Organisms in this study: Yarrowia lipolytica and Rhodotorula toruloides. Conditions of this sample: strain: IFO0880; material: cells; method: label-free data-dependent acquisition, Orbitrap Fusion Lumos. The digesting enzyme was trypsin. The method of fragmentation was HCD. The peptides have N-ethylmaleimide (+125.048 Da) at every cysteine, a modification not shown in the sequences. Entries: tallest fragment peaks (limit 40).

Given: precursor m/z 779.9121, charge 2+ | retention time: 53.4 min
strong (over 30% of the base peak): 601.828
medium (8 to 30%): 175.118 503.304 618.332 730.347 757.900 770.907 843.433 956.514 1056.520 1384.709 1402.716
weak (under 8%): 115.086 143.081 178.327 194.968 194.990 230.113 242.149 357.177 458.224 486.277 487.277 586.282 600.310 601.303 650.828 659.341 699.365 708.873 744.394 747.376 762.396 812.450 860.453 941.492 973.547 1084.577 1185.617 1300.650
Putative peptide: AAVDTQLLEDATRR
Conf.: almost certain
Not ruled out: none
Mods: none
Elemental formula: C64H111N21O24
Calculated mass: 1557.8111 Da
Precursor mass error: -0.9 ppm
Matched intensity: 90%
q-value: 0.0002
Fragment matches:
115.09 a2
143.08 b2
175.12 y1
230.11 TQ internal
242.15 b3
357.18 b4
458.22 b5
486.28 y4-17
487.28 y8(2+)
503.30 y4
586.28 b6
601.30 y5-17
601.83 y10(2+)
618.33 y5
650.83 y11-17(2+)
659.34 y11(2+)
699.37 b7
708.87 y12(2+)
730.35 y6-17
744.39 y13(2+)
747.38 y6
770.91 precursor-18(2+)
812.45 b8
843.43 y7-17
860.45 y7
941.49 b9
956.51 y8-17
973.55 y8
1056.52 b10
1084.58 y9-17
1185.62 y10-17
1300.65 y11-17
1384.71 b13